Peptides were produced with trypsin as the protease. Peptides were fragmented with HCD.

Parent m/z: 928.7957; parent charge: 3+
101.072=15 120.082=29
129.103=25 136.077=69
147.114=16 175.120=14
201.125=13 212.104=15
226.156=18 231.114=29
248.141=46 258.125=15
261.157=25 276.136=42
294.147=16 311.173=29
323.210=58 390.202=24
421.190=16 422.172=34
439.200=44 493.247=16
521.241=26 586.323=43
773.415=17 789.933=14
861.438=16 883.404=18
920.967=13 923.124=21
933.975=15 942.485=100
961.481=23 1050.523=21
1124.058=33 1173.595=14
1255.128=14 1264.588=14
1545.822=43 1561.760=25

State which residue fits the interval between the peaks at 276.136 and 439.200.
Gap of 163.064 observed, consistent with residue mass 163.063 for tyrosine (Y).

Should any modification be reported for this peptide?
Yes, as follows: deamidation on N16.

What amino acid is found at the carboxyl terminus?
K (lysine).

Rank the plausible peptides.
QFYVFSEPPKPSITSN[Deamidated]NFNPVENK (confidence 90%)

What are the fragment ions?
942.485 (y(17)++), 136.077 (immonium Y), 323.210 (int. PPK), 248.141 (a(2)), 439.200 (b(3)), 586.323 (y(5)), 276.136 (b(2)), 422.172 (b(3)-NH3), 1124.058 (y(20)++), 311.173 (int. NPV), 120.082 (immonium F), 521.241 (b(4)-NH3), 1561.760 (y(14)), 129.103 (y(1)-H2O), 261.157 (y(2)), 390.202 (y(3)), 961.481 (y(8)), 1050.523 (y(19)++), 923.124 (precursor-NH3+++), 226.156 (int. PK), 883.404 (b(7)-H2O), 147.114 (y(1)), 421.190 (b(3)-H2O), 933.975 (y(17)-NH3++), 212.104 (int. NP), 101.072 (a(1)), 258.125 (b(2)-H2O), 1173.595 (y(21)++), 1255.128 (y(22)++), 1264.588 (y(11)), 201.125 (int. SI)

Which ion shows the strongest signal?
Peak m/z 942.485 -> y(17)++: the last 17 residues (PPKPSITSNNFNPVENK), charge 2+.

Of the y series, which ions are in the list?
y1, y2, y3, y5, y8, y11, y14, y17, y19, y20, y21 and y22.